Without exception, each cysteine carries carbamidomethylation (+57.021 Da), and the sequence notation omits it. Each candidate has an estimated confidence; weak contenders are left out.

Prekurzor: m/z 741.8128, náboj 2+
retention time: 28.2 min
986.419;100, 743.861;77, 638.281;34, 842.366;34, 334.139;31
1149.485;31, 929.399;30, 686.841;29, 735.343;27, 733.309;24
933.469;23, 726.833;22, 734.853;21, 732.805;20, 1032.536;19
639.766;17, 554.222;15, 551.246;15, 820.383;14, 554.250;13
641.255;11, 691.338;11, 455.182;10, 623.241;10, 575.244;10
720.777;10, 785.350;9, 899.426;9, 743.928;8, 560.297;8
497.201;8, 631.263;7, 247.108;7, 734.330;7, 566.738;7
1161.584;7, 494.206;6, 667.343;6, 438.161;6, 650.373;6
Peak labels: 334.139 [b3], 497.201 [b4], 551.246 [y5], 554.222 [b5], 575.244 [y11++], 623.241 [b6-H2O], 638.281 [y6], 639.766 [y12++], 641.255 [b6], 732.805 [parent-H2O++], 733.309 [parent-H2O++ 13C], 785.350 [y7], 842.366 [y8], 929.399 [y9], 986.419 [y10], 1149.485 [y11]
Candidates: {"GFEYGSGFSGSEMK": "99%"}
PTMs: none; Molecular formula: C65H91N15O23S; Precursor mass error: -1.5 ppm; Matched intensity: 52%; Backbone bonds with an ion: 8 of 13; Precursor neutral mass: 1481.611 Da; Stretches of unproven order: G1-F2, G10-K14

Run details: The sample material stems from Flavobacterium sp. F52. Recorded for this sample: material: whole cells; medium: minimal A medium with glucose. Proteolysis was carried out with trypsin. Which instrument? Orbitrap Fusion.